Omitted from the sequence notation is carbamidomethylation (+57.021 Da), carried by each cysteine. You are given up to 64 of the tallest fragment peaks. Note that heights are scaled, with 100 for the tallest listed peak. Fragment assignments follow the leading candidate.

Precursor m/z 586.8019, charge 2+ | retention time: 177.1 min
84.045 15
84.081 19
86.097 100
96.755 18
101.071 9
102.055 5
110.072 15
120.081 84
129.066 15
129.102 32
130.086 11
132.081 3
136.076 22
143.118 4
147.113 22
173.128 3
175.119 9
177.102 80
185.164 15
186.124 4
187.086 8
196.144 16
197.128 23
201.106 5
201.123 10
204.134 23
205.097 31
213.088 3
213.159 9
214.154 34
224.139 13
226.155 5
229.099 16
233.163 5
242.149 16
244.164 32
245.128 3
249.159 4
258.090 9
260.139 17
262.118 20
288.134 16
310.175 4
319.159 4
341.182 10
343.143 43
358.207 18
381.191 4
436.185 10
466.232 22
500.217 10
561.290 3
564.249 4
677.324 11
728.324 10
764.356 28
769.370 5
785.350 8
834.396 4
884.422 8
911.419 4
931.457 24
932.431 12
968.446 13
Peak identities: 86.10 -> L/I immonium, 214.15 -> a_2, 129.10 -> y_1-H2O, 931.46 -> y_8, 204.13 -> y_2, 466.23 -> y_8++, 147.11 -> y_1, 84.08 -> K-NH3 immonium, 242.15 -> b_2, 84.05 -> E-H2O immonium, 224.14 -> b_2-H2O, 130.09 -> y_1-NH3, 500.22 -> PCLE internal, 728.32 -> PCLEID internal, 101.07 -> a_1, 102.06 -> E immonium, 319.16 -> y_3, 186.12 -> y_2-H2O, 834.40 -> y_7, 561.29 -> y_5
Putative peptide: QLPCLEIDGK
Conf.: 0.99
Bond coverage: 6 of 9; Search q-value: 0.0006
Likely co-fragmented peptide: GFGFSLQCEK [z=2] - 205.10 -> b_2, 262.12 -> b_3, 436.19 -> y_3, 677.32 -> y_5, 764.36 -> y_6, 968.45 -> y_8

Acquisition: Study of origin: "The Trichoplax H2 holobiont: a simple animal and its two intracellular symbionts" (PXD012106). The specimen is from Trichoplax sp. H2. Recorded for this sample: material: whole animals. The sample was digested using trypsin. Instrument used: Q Exactive. Fragmentation used: HCD.